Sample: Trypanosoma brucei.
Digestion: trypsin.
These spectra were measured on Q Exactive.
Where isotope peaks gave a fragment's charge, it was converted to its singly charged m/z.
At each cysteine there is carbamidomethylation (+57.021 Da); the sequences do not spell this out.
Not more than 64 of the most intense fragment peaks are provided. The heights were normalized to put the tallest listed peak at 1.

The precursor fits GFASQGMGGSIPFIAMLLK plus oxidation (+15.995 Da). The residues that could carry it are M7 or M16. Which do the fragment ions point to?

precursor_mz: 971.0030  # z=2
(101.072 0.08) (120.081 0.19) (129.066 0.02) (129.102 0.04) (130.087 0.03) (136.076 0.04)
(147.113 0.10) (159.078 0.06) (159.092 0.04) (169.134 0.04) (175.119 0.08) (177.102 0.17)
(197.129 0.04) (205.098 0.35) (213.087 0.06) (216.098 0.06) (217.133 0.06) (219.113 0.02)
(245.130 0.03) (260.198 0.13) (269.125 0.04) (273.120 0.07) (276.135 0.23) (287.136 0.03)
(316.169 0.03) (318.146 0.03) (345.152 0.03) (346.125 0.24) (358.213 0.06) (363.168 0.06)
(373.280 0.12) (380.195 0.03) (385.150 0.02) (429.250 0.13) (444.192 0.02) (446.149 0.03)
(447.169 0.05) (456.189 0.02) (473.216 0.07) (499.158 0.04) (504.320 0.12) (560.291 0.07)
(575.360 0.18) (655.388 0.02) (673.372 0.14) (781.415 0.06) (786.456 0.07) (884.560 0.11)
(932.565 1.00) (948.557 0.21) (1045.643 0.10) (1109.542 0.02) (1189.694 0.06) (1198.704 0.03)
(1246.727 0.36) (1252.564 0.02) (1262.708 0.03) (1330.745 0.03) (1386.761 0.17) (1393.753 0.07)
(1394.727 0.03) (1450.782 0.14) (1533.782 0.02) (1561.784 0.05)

It sits on M7: GFASQGM(+15.99)GGSIPFIAMLLK. Ion(s) y5 at 575.360, y8 at 932.565 and y12 at 1246.727: match for M7, no match for M16.

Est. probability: 99%
Labelled peaks:
m/z 101.072: immonium Q
m/z 120.081: immonium F
m/z 129.102: y1-H2O
m/z 130.087: y1-NH3
m/z 147.113: y1
m/z 159.078: int(AS)
m/z 177.102: a2
m/z 205.098: b2
m/z 216.098: int(SQ)
m/z 217.133: int(PF-CO)
m/z 219.113: int(FA)
m/z 245.130: int(PF)
m/z 260.198: y2
m/z 269.125: int(ASQ-H2O)
m/z 273.120: int(SQG)
m/z 276.135: b3
m/z 287.136: int(ASQ)
m/z 316.169: int(IAM)
m/z 358.213: int(IPF)
m/z 363.168: b4
m/z 373.280: y3
m/z 429.250: int(PFIA)
m/z 473.216: b5-H2O
m/z 504.320: y4
m/z 560.291: int(PFIAM)
m/z 575.360: y5
m/z 673.372: int(PFIAML)
m/z 781.415: y15-NH3(2+)
m/z 932.565: y8
m/z 1045.643: y9
m/z 1189.694: y11
m/z 1246.727: y12
m/z 1393.753: y13
m/z 1450.782: y14